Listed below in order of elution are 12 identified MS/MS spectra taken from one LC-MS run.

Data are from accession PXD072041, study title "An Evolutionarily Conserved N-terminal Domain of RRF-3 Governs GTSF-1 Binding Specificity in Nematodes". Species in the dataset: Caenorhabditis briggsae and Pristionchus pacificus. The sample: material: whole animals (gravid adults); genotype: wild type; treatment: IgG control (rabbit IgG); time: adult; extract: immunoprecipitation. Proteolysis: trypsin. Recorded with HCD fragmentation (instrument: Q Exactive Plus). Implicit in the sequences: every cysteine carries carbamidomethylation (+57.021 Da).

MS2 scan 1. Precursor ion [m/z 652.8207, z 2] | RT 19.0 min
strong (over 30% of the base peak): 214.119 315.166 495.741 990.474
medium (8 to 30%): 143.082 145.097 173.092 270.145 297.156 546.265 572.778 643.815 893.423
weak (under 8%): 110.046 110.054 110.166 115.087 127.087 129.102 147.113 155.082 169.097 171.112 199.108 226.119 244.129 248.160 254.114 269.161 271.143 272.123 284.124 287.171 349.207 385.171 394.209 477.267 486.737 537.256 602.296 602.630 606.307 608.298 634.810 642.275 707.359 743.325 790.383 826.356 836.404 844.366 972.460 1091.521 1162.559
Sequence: AAATPGETEQTTK [firm, 99%]
Error: +1.0 ppm
Order not fixed by the main ion series: none
Peak annotations: 990.47 [y9]; 495.74 [y9²⁺]; 214.12 [b3]; 315.17 [b4]; 143.08 [b2]; 546.27 [y10²⁺]; 643.82 [p-H2O²⁺]; 173.09 [internal AT]; 270.15 [internal ATP]; 297.16 [b4-H2O]; 572.78 [y11-H2O²⁺]; 145.10 [internal AT-CO]; 893.42 [y8]; 115.09 [a2]; 287.17 [a4]; 1091.52 [y10]; 244.13 [internal AAT]; 707.36 [y6]; 226.12 [internal AAT-H2O]; 199.11 [internal TP]; 1162.56 [y11]; 972.46 [y9-H2O]; 155.08 [internal PG]; 486.74 [y9-H2O²⁺]; 127.09 [internal PG-CO]; 477.27 [y4]; 836.40 [y7]; 394.21 [b5-H2O]; 248.16 [y2]; 608.30 [y12-H2O²⁺]; 147.11 [y1]; 537.26 [y10-H2O²⁺]; 129.10 [y1-H2O]; 349.21 [y3]; 642.28 [internal PGETEQ]; 284.12 [internal PGE]; 171.11 [internal TP-CO]; 606.31 [y5]; 385.17 [internal TPGE]

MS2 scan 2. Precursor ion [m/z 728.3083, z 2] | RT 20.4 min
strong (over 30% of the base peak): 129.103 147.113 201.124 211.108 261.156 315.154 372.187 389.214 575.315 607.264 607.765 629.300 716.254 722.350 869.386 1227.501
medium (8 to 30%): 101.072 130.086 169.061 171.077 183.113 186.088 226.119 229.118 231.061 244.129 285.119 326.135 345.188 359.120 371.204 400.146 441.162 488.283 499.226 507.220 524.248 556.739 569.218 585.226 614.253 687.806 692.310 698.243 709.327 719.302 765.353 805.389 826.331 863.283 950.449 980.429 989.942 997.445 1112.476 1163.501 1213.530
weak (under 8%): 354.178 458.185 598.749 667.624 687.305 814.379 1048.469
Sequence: EVDDQM(ox)M(ox)SVQNK [firm, 99%]
Error: +0.2 ppm
Order not fixed by the main ion series: E1-V2
Peak annotations: 201.12 [a2]; 261.16 [y2]; 389.21 [y3]; 1227.50 [y10]; 129.10 [y1-H2O]; 575.32 [y5]; 372.19 [y3-NH3]; 869.39 [y7]; 722.35 [y6]; 147.11 [y1]; 211.11 [b2-H2O]; 716.25 [b6-H2O]; 229.12 [b2]; 371.20 [y3-H2O]; 488.28 [y4]; 326.14 [b3-H2O]; 1163.50 [y10-CH4SO]; 805.39 [y7-CH4SO]; 1112.48 [y9]; 441.16 [b4-H2O]; 614.25 [y10²⁺]; 244.13 [y2-NH3]; 231.06 [internal DD]; 499.23 [y8²⁺]; 569.22 [b5-H2O]; 997.45 [y8]; 130.09 [y1-NH3]; 359.12 [internal DDQ]; 101.07 [imm. Q]; 556.74 [y9²⁺]; 719.30 [p-H2O²⁺]; 1048.47 [y9-CH4SO]; 458.19 [internal VDDQ]

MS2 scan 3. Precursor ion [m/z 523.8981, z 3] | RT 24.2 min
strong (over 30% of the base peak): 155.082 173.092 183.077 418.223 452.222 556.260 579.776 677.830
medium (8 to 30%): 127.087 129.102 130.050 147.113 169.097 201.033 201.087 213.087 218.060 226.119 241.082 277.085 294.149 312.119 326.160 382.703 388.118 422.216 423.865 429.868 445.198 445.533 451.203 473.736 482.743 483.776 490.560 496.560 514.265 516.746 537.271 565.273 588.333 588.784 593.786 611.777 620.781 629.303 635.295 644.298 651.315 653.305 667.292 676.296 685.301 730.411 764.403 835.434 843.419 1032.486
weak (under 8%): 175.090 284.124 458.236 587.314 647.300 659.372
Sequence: EAEEM(ox)EALNDKM(ox)K [firm, 99%]
Error: +1.7 ppm
Order not fixed by the main ion series: E1-A2, D10-K11
Peak annotations: 183.08 [b2-H2O]; 556.26 [y9²⁺]; 173.09 [a2]; 418.22 [y7²⁺]; 129.10 [y1-H2O]; 611.78 [y10-H2O²⁺]; 620.78 [y10²⁺]; 482.74 [y8²⁺]; 676.30 [y11-H2O²⁺]; 685.30 [y11²⁺]; 651.32 [y5]; 201.09 [b2]; 312.12 [b3-H2O]; 653.31 [y11-CH4SO²⁺]; 147.11 [y1]; 473.74 [y8-H2O²⁺]; 382.70 [y6²⁺]; 588.78 [y10-CH4SO²⁺]; 326.16 [y5²⁺]; 764.40 [y6]; 294.15 [y2]; 835.43 [y7]; 537.27 [y4]; 587.31 [y5-CH4SO]

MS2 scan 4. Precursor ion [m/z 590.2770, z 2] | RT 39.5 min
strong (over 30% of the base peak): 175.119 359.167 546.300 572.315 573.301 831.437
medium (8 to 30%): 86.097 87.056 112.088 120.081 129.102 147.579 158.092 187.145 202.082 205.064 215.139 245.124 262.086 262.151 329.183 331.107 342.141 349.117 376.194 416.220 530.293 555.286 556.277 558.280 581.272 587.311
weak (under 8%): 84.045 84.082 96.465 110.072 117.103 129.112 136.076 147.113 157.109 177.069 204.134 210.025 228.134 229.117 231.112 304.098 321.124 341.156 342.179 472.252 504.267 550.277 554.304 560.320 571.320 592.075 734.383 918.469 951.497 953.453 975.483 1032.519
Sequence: M(ox)GGSPFGPAGTGK [firm, 99%]
Error: +0.4 ppm
Order not fixed by the main ion series: P8-T11
Peak annotations: 831.44 [y9]; 416.22 [y9²⁺]; 349.12 [b4]; 205.06 [b2]; 587.31 [y7]; 331.11 [b4-H2O]; 202.08 [internal GGS]; 129.10 [y1-H2O]; 530.29 [y6]; 120.08 [imm. F]; 558.28 [p-CH4SO²⁺]; 581.27 [p-H2O²⁺]; 262.09 [b3]; 321.12 [a4]; 147.11 [y1]; 734.38 [y8]; 84.08 [imm. K-NH3]; 204.13 [y2]; 918.47 [y10]; 177.07 [a2]; 1032.52 [y12]; 975.48 [y11]

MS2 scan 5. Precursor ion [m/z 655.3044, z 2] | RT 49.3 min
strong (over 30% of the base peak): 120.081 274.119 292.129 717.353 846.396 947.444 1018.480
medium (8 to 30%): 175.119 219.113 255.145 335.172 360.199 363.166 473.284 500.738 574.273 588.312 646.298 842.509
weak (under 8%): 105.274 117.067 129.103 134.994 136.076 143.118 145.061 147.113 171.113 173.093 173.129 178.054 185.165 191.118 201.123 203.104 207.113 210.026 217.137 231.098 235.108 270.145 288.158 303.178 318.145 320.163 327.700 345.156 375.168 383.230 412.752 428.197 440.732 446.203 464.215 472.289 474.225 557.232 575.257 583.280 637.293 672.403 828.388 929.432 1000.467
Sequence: GSFATEEDIGQR [firm, 99%]
Error: -0.3 ppm
Order not fixed by the main ion series: G1-S2
Peak annotations: 120.08 [imm. F]; 947.44 [y8]; 274.12 [b3-H2O]; 846.40 [y7]; 1018.48 [y9]; 292.13 [b3]; 717.35 [y6]; 360.20 [y3]; 473.28 [y4]; 588.31 [y5]; 646.30 [p-H2O²⁺]; 363.17 [b4]; 574.27 [y10-H2O²⁺]; 175.12 [y1]; 500.74 [y9-H2O²⁺]; 335.17 [a4]; 219.11 [internal FA]; 191.12 [internal FA-CO]; 446.20 [b5-H2O]; 1000.47 [y9-H2O]; 474.23 [y8²⁺]; 464.22 [b5]; 173.09 [internal AT]; 171.11 [internal IG]; 303.18 [y2]; 828.39 [y7-H2O]; 929.43 [y8-H2O]; 231.10 [internal TE]; 583.28 [y10²⁺]; 145.06 [b2]; 345.16 [b4-H2O]; 207.11 [internal SF-CO]; 320.16 [internal FAT]; 143.12 [internal IG-CO]; 203.10 [internal TE-CO]; 117.07 [a2]; 235.11 [internal SF]

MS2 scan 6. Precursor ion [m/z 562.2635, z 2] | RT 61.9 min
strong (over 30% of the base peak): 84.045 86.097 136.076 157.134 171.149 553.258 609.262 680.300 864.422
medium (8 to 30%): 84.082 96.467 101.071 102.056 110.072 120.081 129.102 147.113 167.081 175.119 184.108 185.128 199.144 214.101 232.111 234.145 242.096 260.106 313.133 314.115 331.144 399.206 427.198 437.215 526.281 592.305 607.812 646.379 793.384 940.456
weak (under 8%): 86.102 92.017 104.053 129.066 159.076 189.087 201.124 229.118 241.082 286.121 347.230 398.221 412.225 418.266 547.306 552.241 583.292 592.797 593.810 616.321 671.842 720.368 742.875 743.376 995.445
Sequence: QMAIAGDFDR [firm, 99%]
Error: -0.3 ppm
Order not fixed by the main ion series: Q1-M2, F8-D9
Peak annotations: 86.10 [imm. L/I]; 680.30 [y6]; 553.26 [p-H2O²⁺]; 157.13 [internal AI-CO]; 864.42 [y8]; 609.26 [y5]; 84.05 [imm. Q-NH3]; 101.07 [a1]; 175.12 [y1]; 793.38 [y7]; 260.11 [b2]; 437.22 [y3]; 331.14 [b3]; 185.13 [internal AI]; 242.10 [b2-H2O]; 232.11 [a2]; 120.08 [imm. F]; 313.13 [b3-H2O]; 427.20 [b4-NH3]; 314.12 [b3-NH3]; 129.07 [internal AG]; 104.05 [imm. M]; 552.24 [y4]

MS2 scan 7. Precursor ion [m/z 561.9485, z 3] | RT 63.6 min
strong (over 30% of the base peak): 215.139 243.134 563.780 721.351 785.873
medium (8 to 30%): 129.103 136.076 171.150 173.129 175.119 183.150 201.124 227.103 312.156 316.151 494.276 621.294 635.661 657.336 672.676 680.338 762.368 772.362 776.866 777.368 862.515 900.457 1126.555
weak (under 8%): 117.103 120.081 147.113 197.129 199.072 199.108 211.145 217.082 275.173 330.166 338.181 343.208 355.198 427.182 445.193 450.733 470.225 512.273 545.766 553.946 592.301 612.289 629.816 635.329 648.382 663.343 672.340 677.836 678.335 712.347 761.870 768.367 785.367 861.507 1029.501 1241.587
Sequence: IESIDPEKDYGVYR [firm, 99%]
Error: +5.0 ppm
Order not fixed by the main ion series: G11-V12
Peak annotations: 563.78 [y9²⁺]; 721.35 [y12²⁺]; 215.14 [a2]; 785.87 [y13²⁺]; 243.13 [b2]; 621.29 [y10²⁺]; 1126.56 [y9]; 657.34 [y5]; 173.13 [internal SI-CO]; 772.36 [y6]; 777.37 [y13-NH3²⁺]; 776.87 [y13-H2O²⁺]; 900.46 [y7]; 201.12 [internal SI]; 175.12 [y1]; 316.15 [internal SID]; 494.28 [y4]; 136.08 [imm. Y]; 312.16 [b3-H2O]; 227.10 [internal PE]; 1241.59 [y10]; 470.23 [internal DPEK]; 678.34 [y11²⁺+i]; 1029.50 [y8]; 450.73 [y7²⁺]; 330.17 [b3]; 338.18 [y2]; 677.84 [y11²⁺]; 355.20 [internal PEK]; 217.08 [internal ES]; 199.11 [internal PE-CO]; 712.35 [y12-H2O²⁺]; 199.07 [internal ES-H2O]; 612.29 [y10-H2O²⁺]; 445.19 [internal ESID]

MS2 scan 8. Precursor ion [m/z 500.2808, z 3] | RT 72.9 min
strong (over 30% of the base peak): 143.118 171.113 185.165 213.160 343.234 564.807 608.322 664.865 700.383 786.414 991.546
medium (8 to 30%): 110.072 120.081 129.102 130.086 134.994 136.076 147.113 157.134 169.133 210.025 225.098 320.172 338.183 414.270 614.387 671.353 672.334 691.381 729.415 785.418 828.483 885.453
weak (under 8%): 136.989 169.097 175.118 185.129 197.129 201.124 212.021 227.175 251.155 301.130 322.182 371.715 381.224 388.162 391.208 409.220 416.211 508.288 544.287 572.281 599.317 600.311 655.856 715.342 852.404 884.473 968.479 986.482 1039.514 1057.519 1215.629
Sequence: VALSHYVDISAPVK [firm, 99%]
Error: +1.0 ppm
Order not fixed by the main ion series: P12-V13
Peak annotations: 700.38 [y13²⁺]; 143.12 [a2]; 664.87 [y12²⁺]; 171.11 [b2]; 343.23 [y3]; 564.81 [y10²⁺]; 991.55 [y9]; 608.32 [y11²⁺]; 147.11 [y1]; 828.48 [y8]; 729.42 [y7]; 338.18 [internal LSH]; 225.10 [internal SH]; 110.07 [imm. H]; 614.39 [y6]; 129.10 [y1-H2O]; 136.08 [imm. Y]; 885.45 [b8]; 414.27 [y4]; 671.35 [b6]; 130.09 [y1-NH3]; 691.38 [y13-H2O²⁺]; 169.13 [internal PV-CO]; 320.17 [internal LSH-H2O]; 157.13 [internal AL-CO]; 197.13 [internal PV]; 388.16 [internal SHY]; 409.22 [internal ALSH]; 655.86 [y12-H2O²⁺]; 185.13 [internal AL]; 301.13 [internal HY]; 201.12 [internal LS]; 508.29 [b5]; 1215.63 [y11]; 251.16 [y5²⁺]; 599.32 [y11-H2O²⁺]; 169.10 [internal AP]

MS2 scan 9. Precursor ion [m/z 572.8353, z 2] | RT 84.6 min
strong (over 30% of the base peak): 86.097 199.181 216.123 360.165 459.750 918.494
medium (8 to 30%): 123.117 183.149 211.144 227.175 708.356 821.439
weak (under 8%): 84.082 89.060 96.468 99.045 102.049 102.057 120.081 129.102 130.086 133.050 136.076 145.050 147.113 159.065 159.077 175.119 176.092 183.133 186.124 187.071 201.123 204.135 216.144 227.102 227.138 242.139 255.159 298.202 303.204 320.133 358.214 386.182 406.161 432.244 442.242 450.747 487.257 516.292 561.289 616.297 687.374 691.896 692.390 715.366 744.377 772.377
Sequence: IIPLFEEVGK [firm, 99%]
Error: +1.8 ppm
Order not fixed by the main ion series: none
Peak annotations: 459.75 [y8²⁺]; 86.10 [imm. L/I]; 199.18 [a2]; 918.49 [y8]; 708.36 [y6]; 183.15 [internal IP-CO]; 211.14 [internal IP]; 227.18 [b2]; 821.44 [y7]; 616.30 [internal PLFEE]; 204.14 [y2]; 715.37 [internal PLFEEV]; 561.29 [y5]; 303.20 [y3]; 147.11 [y1]; 120.08 [imm. F]; 129.10 [y1-H2O]; 102.06 [imm. E]; 432.24 [y4]; 84.08 [imm. K-NH3]; 516.29 [y9²⁺]; 358.21 [internal PLF]; 487.26 [internal PLFE]; 406.16 [internal FEE]; 186.12 [y2-H2O]; 130.09 [y1-NH3]; 450.75 [y8-H2O²⁺]

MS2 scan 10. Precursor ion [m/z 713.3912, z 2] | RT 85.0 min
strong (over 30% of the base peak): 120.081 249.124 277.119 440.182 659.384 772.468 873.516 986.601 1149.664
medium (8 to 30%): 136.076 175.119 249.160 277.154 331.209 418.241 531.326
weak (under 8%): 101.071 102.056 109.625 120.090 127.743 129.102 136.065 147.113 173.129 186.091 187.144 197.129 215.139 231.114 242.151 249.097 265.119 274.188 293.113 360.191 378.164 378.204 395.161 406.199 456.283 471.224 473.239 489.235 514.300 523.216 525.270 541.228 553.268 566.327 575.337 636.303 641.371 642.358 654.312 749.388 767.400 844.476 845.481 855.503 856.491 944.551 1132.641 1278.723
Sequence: FEYITLQLSGVR [firm, 99%]
Error: +1.0 ppm
Order not fixed by the main ion series: F1-E2
Peak annotations: 873.52 [y8]; 277.12 [b2]; 440.18 [b3]; 249.12 [a2]; 1149.66 [y10]; 120.08 [imm. F]; 986.60 [y9]; 659.38 [y6]; 772.47 [y7]; 136.08 [imm. Y]; 249.16 [internal YI-CO]; 418.24 [y4]; 531.33 [y5]; 331.21 [y3]; 175.12 [y1]; 277.15 [internal YI]; 378.20 [internal YIT]; 553.27 [b4]; 215.14 [internal IT]; 636.30 [b5-H2O]; 525.27 [a4]; 360.19 [internal YIT-H2O]; 654.31 [b5]; 293.11 [internal EY]; 187.14 [internal IT-CO]; 856.49 [y8-NH3]; 566.33 [y10-H2O²⁺]; 642.36 [y6-NH3]; 102.06 [imm. E]; 749.39 [b6-H2O]; 265.12 [internal EY-CO]; 274.19 [y2]; 575.34 [y10²⁺]; 855.50 [y8-H2O]; 406.20 [internal EYI]; 197.13 [internal IT-H2O]; 242.15 [internal LQ]; 1132.64 [y10-NH3]; 456.28 [internal ITLQ]; 514.30 [y5-NH3]; 101.07 [imm. Q]; 767.40 [b6]; 641.37 [y6-H2O]

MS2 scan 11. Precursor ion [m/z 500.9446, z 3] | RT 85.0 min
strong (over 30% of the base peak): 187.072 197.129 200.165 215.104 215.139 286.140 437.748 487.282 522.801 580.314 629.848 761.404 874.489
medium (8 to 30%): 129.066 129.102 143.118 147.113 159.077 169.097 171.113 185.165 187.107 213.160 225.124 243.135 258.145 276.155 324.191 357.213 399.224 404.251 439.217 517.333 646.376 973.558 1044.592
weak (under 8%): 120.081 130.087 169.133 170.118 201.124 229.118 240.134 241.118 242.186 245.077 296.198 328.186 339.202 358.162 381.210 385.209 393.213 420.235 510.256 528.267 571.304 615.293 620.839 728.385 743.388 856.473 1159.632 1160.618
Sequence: EIVDAVLDELKEK [firm, 99%]
Error: +2.4 ppm
Order not fixed by the main ion series: E1-I2
Peak annotations: 580.31 [y10²⁺]; 874.49 [y7]; 215.14 [a2]; 286.14 [internal VDA]; 761.40 [y6]; 522.80 [y9²⁺]; 215.10 [internal VD]; 629.85 [y11²⁺]; 187.07 [internal DA]; 437.75 [y7²⁺]; 487.28 [y8²⁺]; 143.12 [internal AV-CO]; 225.12 [b2-H2O]; 646.38 [y5]; 973.56 [y8]; 185.17 [internal IV-CO]; 187.11 [internal VD-CO]; 159.08 [internal DA-CO]; 243.14 [b2]; 129.10 [y1-H2O]; 171.11 [internal AV]; 404.25 [y3]; 147.11 [y1]; 517.33 [y4]; 258.15 [y2-H2O]; 439.22 [b4-H2O]; 324.19 [b3-H2O]; 1044.59 [y9]; 276.16 [y2]; 399.22 [internal IVDA]; 213.16 [internal IV]; 229.12 [internal LD]; 358.16 [internal LDE]; 571.30 [y10-H2O²⁺]; 130.09 [y1-NH3]; 385.21 [internal VDAV]; 420.24 [y11³⁺]; 381.21 [y6²⁺]; 510.26 [b5-H2O]; 856.47 [y7-H2O]; 743.39 [y6-H2O]; 620.84 [y11-H2O²⁺]; 201.12 [internal LD-CO]; 245.08 [internal DE]; 528.27 [b5]; 242.19 [internal LK]; 328.19 [internal IVD]

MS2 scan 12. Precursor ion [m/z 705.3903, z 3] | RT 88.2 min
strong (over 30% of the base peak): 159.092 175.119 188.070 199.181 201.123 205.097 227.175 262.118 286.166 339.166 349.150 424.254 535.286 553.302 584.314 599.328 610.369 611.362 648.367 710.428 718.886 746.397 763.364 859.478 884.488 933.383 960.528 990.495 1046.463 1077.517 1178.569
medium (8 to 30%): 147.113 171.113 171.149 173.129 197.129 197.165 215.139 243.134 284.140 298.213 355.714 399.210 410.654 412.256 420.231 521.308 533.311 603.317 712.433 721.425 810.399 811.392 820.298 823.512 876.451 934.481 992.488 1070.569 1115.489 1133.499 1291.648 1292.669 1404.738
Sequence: ILAAGANVILTSGGIDDLCLK [firm, 99%]
Error: +1.8 ppm
Order not fixed by the main ion series: A4-N7, C19-L20
Peak annotations: 199.18 [a2]; 227.18 [b2]; 990.50 [y9]; 710.43 [b8]; 763.36 [y6]; 1178.57 [y11]; 611.36 [b7]; 1077.52 [y10]; 147.11 [y1]; 420.23 [y3]; 823.51 [b9]; 298.21 [b3]; 533.31 [y4]; 1404.74 [y13]; 876.45 [y7]; 1291.65 [y12]